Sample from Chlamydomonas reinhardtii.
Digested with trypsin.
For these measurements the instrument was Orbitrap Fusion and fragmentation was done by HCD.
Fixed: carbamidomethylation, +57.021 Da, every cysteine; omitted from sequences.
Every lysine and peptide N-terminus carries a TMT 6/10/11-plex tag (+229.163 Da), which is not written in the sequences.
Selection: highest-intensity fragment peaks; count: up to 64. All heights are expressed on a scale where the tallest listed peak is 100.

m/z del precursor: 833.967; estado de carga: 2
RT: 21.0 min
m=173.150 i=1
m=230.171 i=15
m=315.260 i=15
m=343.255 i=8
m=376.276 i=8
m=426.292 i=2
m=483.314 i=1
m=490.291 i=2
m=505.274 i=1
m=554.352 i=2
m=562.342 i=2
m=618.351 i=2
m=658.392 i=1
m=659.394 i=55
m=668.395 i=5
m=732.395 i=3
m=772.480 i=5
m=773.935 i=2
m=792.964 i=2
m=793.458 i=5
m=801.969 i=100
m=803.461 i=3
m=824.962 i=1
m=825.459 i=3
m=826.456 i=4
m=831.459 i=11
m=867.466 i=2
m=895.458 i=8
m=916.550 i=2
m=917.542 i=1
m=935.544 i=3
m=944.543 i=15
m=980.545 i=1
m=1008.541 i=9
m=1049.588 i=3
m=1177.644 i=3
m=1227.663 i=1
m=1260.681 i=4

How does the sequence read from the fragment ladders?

The uncharged mass of the precursor at m/z 833.967 (2+) is 1665.919 Da.

y series, C-terminal residue first, counted from water plus a proton (19.018):
y1 376.276: +357.258 = K(+229.16)
y? 562.342: +186.066 = possibly W, or A + D, or E + G
y? 659.394: +97.052 = P
y? 772.480: +113.086 = L/I
y? 935.544: +163.064 = Y
y? 1049.588: +114.044 = N
y? 1177.644: +128.056 = possibly Q, or A + G
From the final y ion to the full peptide (MH+): 489.28 = possibly L/I + M(+15.99), or P + Y, after taking off the terminal +229.16

Reading the b ions from the N-terminus, with a proton (1.007) as the start:
b1 343.255: +342.248 = L/I with the terminal +229.16
b2 490.291: +147.036 = M(+15.99)
b? 618.351: +128.060 = possibly Q, or A + G
b? 732.395: +114.044 = N
b? 895.458: +163.063 = Y
b? 1008.541: +113.083 = L/I

Result: LM[+15.9949][128.060 Da]NYLP[186.066 Da]K, incomplete where a mass is shown. Any L could be I.

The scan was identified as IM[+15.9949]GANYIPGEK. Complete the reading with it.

128.060 Da is GA, whose residues add up to 128.059.
186.066 Da is GE, whose residues add up to 186.064.
Peptide mass: 1665.917 Da (calculated).

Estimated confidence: confident
What each peak is: y1 376.276; y3 562.342; y4 659.394; y5 772.480; y6 935.544; y7 1049.588; y9 1177.644; b1 343.255; b2 490.291; b4 618.351; b5 732.395; b6 895.458; b7 1008.541; y10-CH4SO 1260.681; b2-CH4SO 426.292; b3-CH4SO 483.314; b4-CH4SO 554.352; b5-CH4SO 668.395; b6-CH4SO 831.459; b7-CH4SO 944.543; b10-CH4SO 1227.663; a1 315.260; a6 867.466; a7 980.545; precursor-CH4SO^2 801.969; precursor-H2O^2 824.962; precursor-NH3^2 825.459; tag ion 230.171